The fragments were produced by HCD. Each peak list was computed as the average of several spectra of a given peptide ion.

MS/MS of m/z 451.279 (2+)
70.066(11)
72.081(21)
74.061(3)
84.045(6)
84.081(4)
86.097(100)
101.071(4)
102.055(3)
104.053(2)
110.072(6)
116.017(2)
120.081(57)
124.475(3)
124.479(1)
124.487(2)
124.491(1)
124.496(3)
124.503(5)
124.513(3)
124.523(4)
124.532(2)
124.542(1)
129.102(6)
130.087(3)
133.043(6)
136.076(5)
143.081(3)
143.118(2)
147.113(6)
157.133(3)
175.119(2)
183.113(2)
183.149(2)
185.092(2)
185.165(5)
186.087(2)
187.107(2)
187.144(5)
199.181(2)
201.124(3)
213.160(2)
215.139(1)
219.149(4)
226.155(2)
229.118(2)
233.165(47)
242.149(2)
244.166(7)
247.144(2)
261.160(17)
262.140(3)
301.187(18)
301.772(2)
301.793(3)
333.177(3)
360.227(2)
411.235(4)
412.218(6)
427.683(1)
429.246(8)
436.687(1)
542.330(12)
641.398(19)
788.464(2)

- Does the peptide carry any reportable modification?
  Modifications to report: none.

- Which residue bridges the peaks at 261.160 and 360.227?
  Spacing 99.067 -> valine (V), residue mass 99.068.

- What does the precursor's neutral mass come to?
  It comes to 900.543 Da, via (m/z − 1.00728) × 2.

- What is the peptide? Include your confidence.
  1. LFVIQGPK - 99%

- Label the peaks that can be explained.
  70.066 → immonium P
72.081 → immonium V
84.045 → immonium Q-NH3
84.081 → immonium K-NH3
86.097 → immonium L/I
101.071 → immonium Q
120.081 → immonium F
129.102 → y1-H2O
130.087 → y1-NH3
147.113 → y1
185.165 → internal-VI-CO
186.087 → internal-QG
213.160 → internal-VI
219.149 → internal-FV-CO
226.155 → y2-H2O
233.165 → a2
242.149 → internal-IQ
244.166 → y2
247.144 → internal-FV
261.160 → b2
301.187 → y3
360.227 → b3
411.235 → y4-H2O
412.218 → y4-NH3
429.246 → y4
542.330 → y5
641.398 → y6
788.464 → y7

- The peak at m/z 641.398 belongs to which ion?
  The ion y6 accounts for m/z 641.398: the last 6 residues (VIQGPK), charge 1+.